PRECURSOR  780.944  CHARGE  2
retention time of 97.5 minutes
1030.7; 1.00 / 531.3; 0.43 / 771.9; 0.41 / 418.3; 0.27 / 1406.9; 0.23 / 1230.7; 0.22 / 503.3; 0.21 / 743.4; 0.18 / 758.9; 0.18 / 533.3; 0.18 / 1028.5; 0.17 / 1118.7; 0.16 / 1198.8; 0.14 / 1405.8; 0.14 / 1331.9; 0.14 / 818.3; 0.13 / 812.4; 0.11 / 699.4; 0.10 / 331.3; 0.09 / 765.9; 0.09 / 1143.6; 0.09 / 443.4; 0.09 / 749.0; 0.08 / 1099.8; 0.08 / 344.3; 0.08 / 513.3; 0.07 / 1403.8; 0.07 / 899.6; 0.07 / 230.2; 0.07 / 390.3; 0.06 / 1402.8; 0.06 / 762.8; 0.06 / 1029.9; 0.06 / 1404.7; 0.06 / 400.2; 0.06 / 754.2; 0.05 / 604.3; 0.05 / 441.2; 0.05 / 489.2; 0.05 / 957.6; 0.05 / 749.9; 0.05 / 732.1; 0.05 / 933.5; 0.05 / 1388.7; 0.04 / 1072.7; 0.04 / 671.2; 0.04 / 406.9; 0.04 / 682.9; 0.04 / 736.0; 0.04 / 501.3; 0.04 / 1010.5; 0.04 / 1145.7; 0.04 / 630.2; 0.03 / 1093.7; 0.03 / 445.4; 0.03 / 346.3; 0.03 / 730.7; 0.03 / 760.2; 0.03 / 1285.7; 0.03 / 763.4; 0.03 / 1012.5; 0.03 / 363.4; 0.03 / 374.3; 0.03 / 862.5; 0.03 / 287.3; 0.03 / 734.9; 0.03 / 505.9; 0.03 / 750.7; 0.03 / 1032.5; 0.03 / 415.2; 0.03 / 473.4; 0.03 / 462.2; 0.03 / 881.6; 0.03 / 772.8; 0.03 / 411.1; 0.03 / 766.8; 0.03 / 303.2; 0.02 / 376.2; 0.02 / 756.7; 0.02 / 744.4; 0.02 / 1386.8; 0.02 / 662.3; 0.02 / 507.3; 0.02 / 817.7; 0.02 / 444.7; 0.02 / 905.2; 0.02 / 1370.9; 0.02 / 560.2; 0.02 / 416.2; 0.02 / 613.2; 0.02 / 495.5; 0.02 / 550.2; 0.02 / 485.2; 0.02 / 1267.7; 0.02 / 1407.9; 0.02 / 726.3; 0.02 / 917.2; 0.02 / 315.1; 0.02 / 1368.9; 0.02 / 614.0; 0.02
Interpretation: [TMT6plex]-TSLPALSEAVSTR
Est. probability: 0.99
Formula: C64[13C]4H118N17[15N]O23 | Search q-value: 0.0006 | Residues the ladder does not order: none
Annotation: {"303.2": "a1", "331.3": "b1", "390.3": "a2", "400.2": "b2-H2O", "418.3": "b2", "503.3": "a3", "513.3": "b3-H2O", "531.3": "b3", "533.3": "y5", "662.3": "y6", "699.4": "b5", "771.9": "precursor-H2O^2", "812.4": "b6", "862.5": "y8", "881.6": "b7-H2O", "899.6": "b7", "933.5": "y9", "1010.5": "b8-H2O", "1012.5": "y10-H2O", "1028.5": "b8", "1030.7": "y10", "1099.8": "b9", "1143.6": "y11", "1198.8": "b10", "1230.7": "y12", "1267.7": "b11-H2O", "1285.7": "b11", "1386.8": "b12"}

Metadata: Organism(s): Paratrimastix pyriformis. Conditions of this sample: material: cells; tmt channels: differential centrifugation subcellular fractions (LOPIT). The sample was digested using trypsin. Fragmentation: CID; instrument: Orbitrap Fusion. MS2 resolution: low (0.5 m/z tolerance).